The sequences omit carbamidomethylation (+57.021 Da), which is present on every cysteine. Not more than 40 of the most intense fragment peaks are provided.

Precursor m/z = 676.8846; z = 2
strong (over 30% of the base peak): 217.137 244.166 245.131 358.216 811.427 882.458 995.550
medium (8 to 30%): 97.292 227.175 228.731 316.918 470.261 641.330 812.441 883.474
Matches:
* MLILAGLGNPEPK (prob. 0.99)
Modifications: none | Intensity explained: 78% | Observed mass: 1351.755 Da
Peak assignments:
y2: 244.166
y4: 470.261
y6: 641.330
y8: 811.427
y10: 995.550
b2: 245.131
b3: 358.216
a2: 217.137
internal LI: 227.175

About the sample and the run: Sample origin: Caulobacter vibrioides. Experimental condition: strain: NA1000 derivative; material: cells; extract: anti-FLAG co-immunoprecipitation after formaldehyde crosslinking. The protein sample was treated with trypsin for digestion. Data were collected with HCD fragmentation on Q Exactive Plus.